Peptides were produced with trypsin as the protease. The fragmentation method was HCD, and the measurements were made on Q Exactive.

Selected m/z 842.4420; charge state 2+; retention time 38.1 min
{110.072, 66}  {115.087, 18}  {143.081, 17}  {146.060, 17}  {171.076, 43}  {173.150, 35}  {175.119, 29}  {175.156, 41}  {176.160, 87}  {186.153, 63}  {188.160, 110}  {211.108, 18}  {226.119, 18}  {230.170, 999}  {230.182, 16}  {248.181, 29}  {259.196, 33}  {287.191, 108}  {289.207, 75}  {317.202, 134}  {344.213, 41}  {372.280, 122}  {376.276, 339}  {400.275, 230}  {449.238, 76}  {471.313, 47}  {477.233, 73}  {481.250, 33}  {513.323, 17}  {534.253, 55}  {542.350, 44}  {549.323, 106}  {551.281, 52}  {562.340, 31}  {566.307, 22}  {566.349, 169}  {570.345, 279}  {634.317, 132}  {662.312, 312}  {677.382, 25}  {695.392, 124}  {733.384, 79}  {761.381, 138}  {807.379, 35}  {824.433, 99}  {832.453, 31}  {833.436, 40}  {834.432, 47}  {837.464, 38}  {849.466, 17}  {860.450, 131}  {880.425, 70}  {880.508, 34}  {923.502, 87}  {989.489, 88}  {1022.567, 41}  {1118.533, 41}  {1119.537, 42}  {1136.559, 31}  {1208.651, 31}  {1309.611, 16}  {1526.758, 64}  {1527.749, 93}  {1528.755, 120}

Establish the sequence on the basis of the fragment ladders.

Precursor (2+) at m/z 842.4420: neutral mass 1682.869 Da.

From the C-terminus, the y series, with water plus one proton (19.018) as its origin:
y1 376.276: +357.258 = K(+229.16)
y2 566.349: +190.073 = W(+3.99)
y3 695.392: +129.043 = E
y4 824.433: +129.041 = E
y5 923.502: +99.069 = V
y6 1022.567: +99.065 = V
Last y -> MH+ (whole peptide): 661.31 = an unread stretch

Stepping through the b ions from the N-terminus, beginning from a proton (1.007):
b1 317.202: +316.195 = S with the terminal +229.16
b2 477.233: +160.031 = C(+57.02)
b3 534.253: +57.020 = G
b4 662.312: +128.059 = Q
b5 761.381: +99.069 = V
b6 860.450: +99.069 = V
b7 989.489: +129.039 = E
b8 1118.533: +129.044 = E
Spacing between the final b ion and MH+ minus water: 547.33 = an unread stretch

The peptide assignment is (tmt)-SC(cam)GQVVEEW(kyn)K(tmt), for which the calculated mass is 1682.870 Da.

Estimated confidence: probable
Peak annotations: 230.170 = whole tag; 376.276 = y1; 662.312 = b4; 566.349 = y2; 761.381 = b5; 317.202 = b1; 634.317 = a4; 860.450 = b6; 695.392 = y3; 549.323 = y2-NH3; 824.433 = y4; 989.489 = b7; 923.502 = y5; 733.384 = a5; 449.238 = a2; 289.207 = a1; 477.233 = b2; 534.253 = b3; 1119.537 = b8 M+1; 1022.567 = y6; 1118.533 = b8; 833.436 = p-H2O^2; 832.453 = a6; 677.382 = y3-H2O